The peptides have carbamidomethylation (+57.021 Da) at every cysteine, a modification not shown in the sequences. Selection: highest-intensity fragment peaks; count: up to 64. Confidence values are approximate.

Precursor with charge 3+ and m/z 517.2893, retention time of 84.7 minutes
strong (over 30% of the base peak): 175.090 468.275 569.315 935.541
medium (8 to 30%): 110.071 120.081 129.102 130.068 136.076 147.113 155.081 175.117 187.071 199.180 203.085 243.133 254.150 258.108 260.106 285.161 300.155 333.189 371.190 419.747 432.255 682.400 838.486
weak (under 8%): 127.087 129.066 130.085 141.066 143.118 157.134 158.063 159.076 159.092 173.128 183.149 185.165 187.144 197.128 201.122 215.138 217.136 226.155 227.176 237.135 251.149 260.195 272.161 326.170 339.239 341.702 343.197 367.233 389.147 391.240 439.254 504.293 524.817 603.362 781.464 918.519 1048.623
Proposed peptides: {"MAGELLPGVLHVSAR": "very high, 99%"}
Monoisotopic mass: 1548.8446 Da
Intensity explained: 79%
Bond coverage: 12 of 14
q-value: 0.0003
Neutral mass: 1548.846 Da
Order not shown by the fragments: M1-A2, S13-A14
Fragment assignments:
- y1, 175.117
- y3, 333.189
- y4, 432.255
- y5, 569.315
- y5^2+, 285.161
- y6, 682.400
- y6^2+, 341.702
- y7, 781.464
- y7^2+, 391.240
- y8, 838.486
- y8^2+, 419.747
- y9, 935.541
- y9^2+, 468.275
- y10, 1048.623
- y10^2+, 524.817
- b2, 203.085
- b3, 260.106
- b4, 389.147
- y9-17, 918.519
- a2, 175.090
- internal PG-28, 127.087
- internal AG, 129.066
- internal SA-18, 141.066
- internal PG, 155.081
- internal SA, 159.076
- internal GE, 187.071
- internal LL-28, 199.180
- internal EL-28, 215.138
- internal LL, 227.176
- internal HV, 237.135
- internal EL, 243.133
- internal LH, 251.149
- internal PGV, 254.150
- internal AGE, 258.108
- internal GEL, 300.155
- internal LPGV, 367.233
- internal AGEL, 371.190
- internal PGVLH, 504.293
- internal PGVLHV, 603.362
- imm. H, 110.071

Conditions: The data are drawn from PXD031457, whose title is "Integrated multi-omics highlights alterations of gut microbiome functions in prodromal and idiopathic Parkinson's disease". Sample details: organism: human gut metagenome; material: feces. enzyme=trypsin. Which instrument? Q Exactive HF.